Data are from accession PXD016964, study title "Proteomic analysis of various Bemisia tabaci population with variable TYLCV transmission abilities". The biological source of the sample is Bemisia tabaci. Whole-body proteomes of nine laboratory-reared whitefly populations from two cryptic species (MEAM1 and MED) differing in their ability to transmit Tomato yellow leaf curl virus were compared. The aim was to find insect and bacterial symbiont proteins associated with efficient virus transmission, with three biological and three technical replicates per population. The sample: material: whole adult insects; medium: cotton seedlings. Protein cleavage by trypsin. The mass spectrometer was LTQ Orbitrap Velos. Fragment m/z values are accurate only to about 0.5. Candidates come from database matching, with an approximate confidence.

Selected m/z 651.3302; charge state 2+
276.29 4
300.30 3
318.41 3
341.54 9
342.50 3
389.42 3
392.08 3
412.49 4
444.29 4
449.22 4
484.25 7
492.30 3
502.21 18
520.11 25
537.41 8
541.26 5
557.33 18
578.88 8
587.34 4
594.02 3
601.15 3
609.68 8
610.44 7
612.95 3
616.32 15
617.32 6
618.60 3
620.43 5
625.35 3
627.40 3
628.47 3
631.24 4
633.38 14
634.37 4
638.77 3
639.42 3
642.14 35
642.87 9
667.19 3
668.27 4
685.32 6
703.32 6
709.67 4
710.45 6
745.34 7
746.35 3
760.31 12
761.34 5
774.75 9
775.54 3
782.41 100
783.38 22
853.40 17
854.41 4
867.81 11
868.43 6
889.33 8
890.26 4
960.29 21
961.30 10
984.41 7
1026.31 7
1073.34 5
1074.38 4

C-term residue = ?
Arginine (R).

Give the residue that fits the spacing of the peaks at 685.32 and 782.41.
The match is proline (P): gap 97.09, residue mass 97.05.

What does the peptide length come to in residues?
Residues: 12.

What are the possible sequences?
TSEMAPQPAITR (confidence 99%)

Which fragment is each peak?
b4 (449.22); b5-18 (502.21); b5 (520.11); y5 or y10^2+ (557.33); parent-18^2+ (642.14); y6-17 (668.27); y6 (685.32); b7 (745.34); b7 iso1 (746.35); y7 (782.41); y7 iso1 (783.38); y8 (853.40); y8 iso1 (854.41); y9 (984.41)